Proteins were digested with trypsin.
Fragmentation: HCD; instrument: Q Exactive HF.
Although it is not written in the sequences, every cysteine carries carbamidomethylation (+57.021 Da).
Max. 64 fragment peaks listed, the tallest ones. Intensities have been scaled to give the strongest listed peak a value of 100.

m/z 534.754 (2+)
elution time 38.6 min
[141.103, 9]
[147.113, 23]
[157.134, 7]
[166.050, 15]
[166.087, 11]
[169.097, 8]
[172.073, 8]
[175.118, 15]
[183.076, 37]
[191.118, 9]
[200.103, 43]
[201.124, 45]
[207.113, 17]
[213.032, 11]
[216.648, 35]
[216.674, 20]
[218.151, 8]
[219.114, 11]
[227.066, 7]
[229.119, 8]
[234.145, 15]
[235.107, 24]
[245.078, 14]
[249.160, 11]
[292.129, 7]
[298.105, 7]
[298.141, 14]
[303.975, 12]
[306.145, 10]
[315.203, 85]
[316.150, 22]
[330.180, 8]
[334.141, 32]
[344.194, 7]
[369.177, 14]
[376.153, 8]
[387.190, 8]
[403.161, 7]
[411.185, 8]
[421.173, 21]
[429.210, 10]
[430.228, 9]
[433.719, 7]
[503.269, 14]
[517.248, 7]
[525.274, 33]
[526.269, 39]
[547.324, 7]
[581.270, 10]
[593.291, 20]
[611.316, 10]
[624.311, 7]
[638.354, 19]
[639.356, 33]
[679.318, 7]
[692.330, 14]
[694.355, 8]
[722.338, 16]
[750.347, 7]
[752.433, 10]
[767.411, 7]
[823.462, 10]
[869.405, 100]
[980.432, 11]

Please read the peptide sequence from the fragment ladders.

The precursor ion (m/z 534.754, charge 2+) has a neutral mass of 1067.493 Da.

y-ion ladder, read starting at the C-terminus, from H2O plus a proton (19.018):
y1 147.113: +128.095 = K
y2 218.151: +71.038 = A
y3 315.203: +97.052 = P
y4 430.228: +115.025 = D
y5 593.291: +163.063 = Y
y6 722.338: +129.047 = E
y7 869.405: +147.067 = F
Gap between the last y ion and the whole peptide (MH+): 199.10 = possibly A + Q (order not shown)

Together the steps give [199.10 Da]FEYDPAK, with each open stretch written as its mass.

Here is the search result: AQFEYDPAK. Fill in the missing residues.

199.10 = AQ (calculated 199.096)
The peptide's calculated mass is 1067.492 Da.

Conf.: secure, 99%
Labelled peaks: {"147.113": "y1", "183.076": "b2-NH3", "200.103": "b2", "201.124": "y2-NH3", "218.151": "y2", "315.203": "y3", "376.153": "internal-YDP", "430.228": "y4", "593.291": "y5", "722.338": "y6", "869.405": "y7", "980.432": "y8-NH3"}